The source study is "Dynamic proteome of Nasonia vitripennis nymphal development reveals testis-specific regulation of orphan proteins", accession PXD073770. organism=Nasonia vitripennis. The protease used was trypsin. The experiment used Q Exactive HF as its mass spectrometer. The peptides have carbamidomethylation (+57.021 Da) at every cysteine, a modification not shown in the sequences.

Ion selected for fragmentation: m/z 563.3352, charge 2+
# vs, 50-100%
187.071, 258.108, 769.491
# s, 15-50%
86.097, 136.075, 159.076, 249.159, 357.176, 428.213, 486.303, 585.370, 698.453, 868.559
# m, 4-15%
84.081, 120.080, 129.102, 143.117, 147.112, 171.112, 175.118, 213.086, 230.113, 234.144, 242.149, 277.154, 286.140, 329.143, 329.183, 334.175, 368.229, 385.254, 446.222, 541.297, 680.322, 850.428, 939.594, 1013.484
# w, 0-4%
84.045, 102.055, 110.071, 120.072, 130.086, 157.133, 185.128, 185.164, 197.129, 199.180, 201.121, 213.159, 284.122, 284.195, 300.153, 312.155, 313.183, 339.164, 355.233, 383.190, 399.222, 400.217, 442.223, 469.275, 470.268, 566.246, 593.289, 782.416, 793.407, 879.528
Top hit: DAAVALVTPLR
Estimated confidence: 99%
Monoisotopic mass: 1124.6554 Da | Backbone bonds with an ion: 8 of 10 | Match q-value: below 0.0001 | From protein: Trehalose-6-phosphate synthase (100120006, A0A7M7IZH9) | Position in protein: 388-398 | Taxon: Nasonia vitripennis | Precursor neutral mass: 1124.656 Da | Order taken from the database: D1-A2, P9-L10
Labelled peaks: {"86.097": "immonium L/I", "143.117": "internal AV-CO", "157.133": "internal AL-CO", "159.076": "a2", "171.112": "internal AV", "175.118": "y1", "185.128": "internal AL", "185.164": "internal LV-CO", "187.071": "b2", "201.121": "internal VT", "213.159": "internal LV", "230.113": "a3", "242.149": "internal AAV", "258.108": "b3", "284.195": "internal VAL", "313.183": "internal AAVA", "329.183": "a4", "339.164": "b4-H2O", "355.233": "internal AVAL", "357.176": "b4", "368.229": "y3-NH3", "385.254": "y3", "400.217": "a5", "428.213": "b5", "469.275": "y4-NH3", "486.303": "y4", "541.297": "b6", "585.370": "y5", "698.453": "y6", "769.491": "y7", "868.559": "y8", "939.594": "y9"}